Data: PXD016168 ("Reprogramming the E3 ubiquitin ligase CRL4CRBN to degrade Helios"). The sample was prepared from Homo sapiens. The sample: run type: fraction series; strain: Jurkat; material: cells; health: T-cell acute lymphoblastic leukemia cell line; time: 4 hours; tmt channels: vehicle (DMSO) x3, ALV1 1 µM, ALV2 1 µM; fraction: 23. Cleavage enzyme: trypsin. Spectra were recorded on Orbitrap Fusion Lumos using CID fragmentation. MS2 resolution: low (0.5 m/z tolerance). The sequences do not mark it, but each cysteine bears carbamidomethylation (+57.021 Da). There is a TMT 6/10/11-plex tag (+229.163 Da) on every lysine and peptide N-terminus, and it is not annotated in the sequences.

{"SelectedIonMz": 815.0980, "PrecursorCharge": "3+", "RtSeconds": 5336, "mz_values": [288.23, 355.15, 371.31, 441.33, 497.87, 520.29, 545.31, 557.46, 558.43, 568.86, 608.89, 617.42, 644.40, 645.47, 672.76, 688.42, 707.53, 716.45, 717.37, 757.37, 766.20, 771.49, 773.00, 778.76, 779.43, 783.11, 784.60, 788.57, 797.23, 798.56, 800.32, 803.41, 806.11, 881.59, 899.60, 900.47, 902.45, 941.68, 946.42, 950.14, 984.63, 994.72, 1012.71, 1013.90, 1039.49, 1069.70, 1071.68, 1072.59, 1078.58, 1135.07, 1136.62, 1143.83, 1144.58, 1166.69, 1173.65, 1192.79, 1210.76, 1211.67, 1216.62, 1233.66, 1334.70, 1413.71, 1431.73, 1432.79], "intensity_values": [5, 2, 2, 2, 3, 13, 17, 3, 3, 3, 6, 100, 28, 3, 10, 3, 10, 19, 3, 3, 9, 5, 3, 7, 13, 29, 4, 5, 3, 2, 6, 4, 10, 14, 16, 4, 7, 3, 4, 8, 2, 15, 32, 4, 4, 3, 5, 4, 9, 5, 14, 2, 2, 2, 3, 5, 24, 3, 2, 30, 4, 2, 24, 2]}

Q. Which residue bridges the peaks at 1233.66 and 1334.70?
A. The spacing comes out at 101.04. That corresponds to threonine (T), residue mass 101.05.

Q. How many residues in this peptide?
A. Length: 20 residues.

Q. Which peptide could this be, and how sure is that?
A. TVDVPASLPTPPHNNQEELR
Confidence: high

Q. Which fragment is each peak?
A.
- y2, 288.23
- y8++, 520.29
- b3, 545.31
- y9++, 568.86
- y10++, 617.42
- b4, 644.40
- y12-H2O++, 707.53
- y12++, 716.45
- y13++, 773.00
- y6, 788.57
- b7-H2O, 881.59
- b7, 899.60
- y7, 902.45
- a8, 984.63
- b8-H2O, 994.72
- b8, 1012.71
- b8 M+1, 1013.90
- y8, 1039.49
- b18++, 1078.58
- b19++, 1135.07
- y9, 1136.62
- b10-H2O, 1192.79
- b10, 1210.76
- b10 M+1, 1211.67
- y10-NH3, 1216.62
- y10, 1233.66
- y11, 1334.70
- y12-H2O, 1413.71
- y12, 1431.73
- y12 M+1, 1432.79

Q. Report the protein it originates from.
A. Histone-lysine N-methyltransferase 2C (KMT2C, Q8NEZ4), residues 3968 to 3987.